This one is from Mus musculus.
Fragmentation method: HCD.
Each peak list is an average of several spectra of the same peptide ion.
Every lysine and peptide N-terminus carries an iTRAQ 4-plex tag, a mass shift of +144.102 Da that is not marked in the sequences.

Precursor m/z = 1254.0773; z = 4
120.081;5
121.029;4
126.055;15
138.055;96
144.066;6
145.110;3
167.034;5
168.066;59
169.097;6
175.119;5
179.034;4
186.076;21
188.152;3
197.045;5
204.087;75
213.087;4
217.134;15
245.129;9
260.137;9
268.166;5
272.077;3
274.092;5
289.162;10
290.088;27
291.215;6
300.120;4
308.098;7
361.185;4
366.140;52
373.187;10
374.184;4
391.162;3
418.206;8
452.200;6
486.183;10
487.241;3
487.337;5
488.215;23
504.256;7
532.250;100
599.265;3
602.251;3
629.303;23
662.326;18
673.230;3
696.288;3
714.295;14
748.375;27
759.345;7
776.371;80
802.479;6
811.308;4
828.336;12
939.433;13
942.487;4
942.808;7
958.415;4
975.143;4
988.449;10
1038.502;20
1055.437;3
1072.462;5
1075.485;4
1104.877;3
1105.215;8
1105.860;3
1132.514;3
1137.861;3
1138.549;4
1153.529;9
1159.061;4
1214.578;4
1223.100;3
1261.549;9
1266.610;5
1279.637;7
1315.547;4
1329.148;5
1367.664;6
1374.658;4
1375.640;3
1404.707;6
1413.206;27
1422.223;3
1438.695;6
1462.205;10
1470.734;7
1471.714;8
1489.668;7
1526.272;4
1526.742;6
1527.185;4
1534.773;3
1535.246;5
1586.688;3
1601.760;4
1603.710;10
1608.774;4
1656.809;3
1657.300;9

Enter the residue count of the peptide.
42 residues.

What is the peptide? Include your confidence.
#1 DTGNPFPDSGELDNPFQDPAVIQHRPS[+79.9663]QQYATLDVYNPFENR: confident

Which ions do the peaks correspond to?
532.250 b4 | 776.371 b6 | 1413.206 y24-H3PO4++ | 748.375 a6 | 629.303 b5 | 488.215 int PFQD | 1038.502 y8 | 662.326 y5 | 217.134 int PF-CO | 939.433 y7 | 988.449 b8 | 1603.710 b14 | 373.187 int PFQ | 1462.205 y24++ | 289.162 y2 | 486.183 int PDSGE | 1153.529 y9 | 245.129 int PF | 260.137 b1 | 1261.549 b11 | 1657.300 y28-H3PO4++ isotope | 418.206 b3 | 1279.637 y21-H3PO4++ | 759.345 b6-NH3 | 1489.668 b13 | 1470.734 y25-H3PO4++ | 504.256 a4 | 1438.695 y12 | 1367.664 y11 | 169.097 int PA | 120.081 imm. F | 268.166 int PAV | 175.119 y1 | 1266.610 y10 | 1075.485 b9 | 213.087 int PD | 1601.760 y13 | 1159.061 y19-H3PO4++ | 300.120 int PDS | 374.184 int PFQ isotope | 975.143 y24+++ | 361.185 b2 | 1132.514 b10 | 1656.809 y28-H3PO4++ | 1223.100 y20-H3PO4++ | 1586.688 b14-NH3 | 145.110 cleaved tag | 599.265 int PDSGEL | 391.162 int FQD | 1534.773 y26-H3PO4++

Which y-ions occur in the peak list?
y1, y2, y5, y7, y8, y9, y10, y11, y12, y13 and y24.

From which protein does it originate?
Secretory carrier-associated membrane protein 3 (Scamp3, O35609), residues 6 to 47.